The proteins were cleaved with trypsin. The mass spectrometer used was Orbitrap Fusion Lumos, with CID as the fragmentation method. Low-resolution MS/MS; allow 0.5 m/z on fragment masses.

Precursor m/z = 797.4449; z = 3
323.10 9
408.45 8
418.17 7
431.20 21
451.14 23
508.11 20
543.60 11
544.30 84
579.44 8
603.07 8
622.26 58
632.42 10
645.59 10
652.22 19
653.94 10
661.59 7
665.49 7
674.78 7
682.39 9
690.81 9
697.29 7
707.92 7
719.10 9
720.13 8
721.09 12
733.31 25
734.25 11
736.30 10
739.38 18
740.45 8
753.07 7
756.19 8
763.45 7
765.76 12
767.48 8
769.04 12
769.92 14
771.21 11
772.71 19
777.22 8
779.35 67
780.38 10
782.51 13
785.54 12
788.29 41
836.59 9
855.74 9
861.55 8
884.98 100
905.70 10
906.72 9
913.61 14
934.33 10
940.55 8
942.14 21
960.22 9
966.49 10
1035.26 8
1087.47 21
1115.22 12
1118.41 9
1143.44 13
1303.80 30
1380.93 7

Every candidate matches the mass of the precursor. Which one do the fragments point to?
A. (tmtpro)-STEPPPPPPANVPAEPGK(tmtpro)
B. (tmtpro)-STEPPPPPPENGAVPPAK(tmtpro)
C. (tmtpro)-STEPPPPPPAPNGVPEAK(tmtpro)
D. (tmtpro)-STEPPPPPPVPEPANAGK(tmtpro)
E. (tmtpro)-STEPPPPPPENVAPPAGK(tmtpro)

D
b and y ions that find a matching peak: 13 for A, 11 for B, 11 for C, 17 for D and 12 for E.

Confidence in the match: confident
What each peak is: y1 451.14, y2 508.11, y3 579.44, y6 861.55, y6^2+ 431.20, y8 1087.47, y8^2+ 544.30, y11 1380.93, y11^2+ 690.81, y12^2+ 739.38, y13^2+ 788.29, y14^2+ 836.59, y15^2+ 884.98, b3 622.26, b9^2+ 603.07, b10 1303.80, b10^2+ 652.22, b12^2+ 765.76, b16^2+ 942.14, y16-H2O^2+ 940.55, y13-NH3^2+ or y13-H2O^2+ 779.35